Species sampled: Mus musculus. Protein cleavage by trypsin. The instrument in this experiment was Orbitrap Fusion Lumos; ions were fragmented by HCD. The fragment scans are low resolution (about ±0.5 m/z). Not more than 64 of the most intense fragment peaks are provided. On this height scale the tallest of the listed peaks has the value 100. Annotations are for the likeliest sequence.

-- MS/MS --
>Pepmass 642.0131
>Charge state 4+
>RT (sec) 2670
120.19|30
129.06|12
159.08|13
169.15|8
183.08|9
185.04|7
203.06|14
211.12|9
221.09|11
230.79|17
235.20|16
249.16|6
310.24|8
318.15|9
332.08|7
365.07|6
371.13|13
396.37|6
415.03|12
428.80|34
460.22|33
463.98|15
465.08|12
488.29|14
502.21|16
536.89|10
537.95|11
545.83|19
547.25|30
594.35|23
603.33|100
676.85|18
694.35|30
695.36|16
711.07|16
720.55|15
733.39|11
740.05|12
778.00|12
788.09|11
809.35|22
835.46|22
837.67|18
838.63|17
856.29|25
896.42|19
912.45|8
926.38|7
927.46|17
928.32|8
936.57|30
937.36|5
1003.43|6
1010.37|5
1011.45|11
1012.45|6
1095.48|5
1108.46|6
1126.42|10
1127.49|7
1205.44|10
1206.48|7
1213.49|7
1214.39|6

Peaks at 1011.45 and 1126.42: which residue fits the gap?
gap=114.97; residue=aspartate (D); residue mass=115.03

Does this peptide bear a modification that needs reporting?
No.

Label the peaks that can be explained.
ion	m/z
immonium F	120.19
a1 or y1-18	129.06
b3^2+	183.08
y4^2+	230.79
b3	365.07
b7^2+	371.13
b8^2+	428.80
y4	460.22
b9^2+	502.21
b10^2+	545.83
y5	547.25
b11-18^2+	594.35
b11^2+	603.33
b12^2+	676.85
y6	694.35
y6 isotope	695.36
b13^2+	720.55
b14^2+	778.00
y7	809.35
b15^2+	835.46
b8	856.29
y8	896.42
b17-18^2+	927.46
b17^2+	936.57
b9	1003.43
b18^2+	1010.37
y9	1011.45
y9 isotope	1012.45
y10-18	1108.46
y10	1126.42
b11	1205.44
b11 isotope	1206.48
y11	1213.49
y11 isotope	1214.39

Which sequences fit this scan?
RHASSSDDFSDFSDDSDFSPSEK (prob. 0.99)

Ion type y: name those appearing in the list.
y4, y5, y6, y7, y8, y9, y10 and y11.